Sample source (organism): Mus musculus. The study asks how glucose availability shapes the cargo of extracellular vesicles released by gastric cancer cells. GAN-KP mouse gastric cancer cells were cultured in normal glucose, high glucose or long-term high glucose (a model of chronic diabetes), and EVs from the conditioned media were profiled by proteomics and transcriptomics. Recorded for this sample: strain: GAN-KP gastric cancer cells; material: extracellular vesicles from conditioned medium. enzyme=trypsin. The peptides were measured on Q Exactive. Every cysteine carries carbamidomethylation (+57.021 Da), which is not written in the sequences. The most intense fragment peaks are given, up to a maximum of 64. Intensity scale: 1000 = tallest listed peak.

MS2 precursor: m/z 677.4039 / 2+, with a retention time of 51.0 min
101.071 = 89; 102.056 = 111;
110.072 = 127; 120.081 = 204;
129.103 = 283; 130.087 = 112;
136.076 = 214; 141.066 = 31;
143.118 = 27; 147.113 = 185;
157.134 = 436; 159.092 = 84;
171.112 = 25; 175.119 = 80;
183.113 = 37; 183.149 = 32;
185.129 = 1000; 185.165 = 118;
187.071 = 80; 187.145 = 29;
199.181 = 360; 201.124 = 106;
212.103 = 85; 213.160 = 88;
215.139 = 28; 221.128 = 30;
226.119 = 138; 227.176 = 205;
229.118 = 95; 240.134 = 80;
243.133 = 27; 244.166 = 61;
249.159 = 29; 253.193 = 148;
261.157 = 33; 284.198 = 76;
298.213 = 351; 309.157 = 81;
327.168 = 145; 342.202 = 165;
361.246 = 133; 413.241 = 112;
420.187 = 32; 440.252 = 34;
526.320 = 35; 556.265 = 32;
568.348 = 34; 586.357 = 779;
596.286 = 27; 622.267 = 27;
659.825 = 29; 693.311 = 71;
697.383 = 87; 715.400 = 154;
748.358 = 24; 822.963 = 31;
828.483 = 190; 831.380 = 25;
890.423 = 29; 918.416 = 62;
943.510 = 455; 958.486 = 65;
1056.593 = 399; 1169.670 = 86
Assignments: y1+ (147.11), y3+ (361.25), y5+ (586.36), y6+ (715.40), y7+ (828.48), y8+ (943.51), y9+ (1056.59), y10+ (1169.67), b2+ (185.13), b3+ (298.21), b5+ (526.32), y1-H2O+ (129.10), y1-NH3+ (130.09), y5-H2O+ (568.35), y6-H2O+ (697.38), a2+ (157.13), int. TL-CO (187.15), int. IL-CO (199.18), int. LD-CO (201.12), int. TL (215.14), int. PQ (226.12), int. IL (227.18), int. LD (229.12), int. IE (243.13), int. PQT-H2O (309.16), int. PQT (327.17), int. ILD (342.20), int. AILD (413.24), int. PQTL (440.25), Q immonium (101.07), E immonium (102.06)
Suggested sequence: IAILDIEPQTLK (0.99)
PTMs: none; Formula: C62H108N14O19; Precursor mass error: +1.3 ppm; Bonds covered: 8 of 11; Protein match: 55 kDa erythrocyte membrane protein (Mpp1, P70290); Species: Mus musculus; Observed mass: 1352.793 Da; Residues the ladder does not order: I1-A2, P8-Q9, T10-L11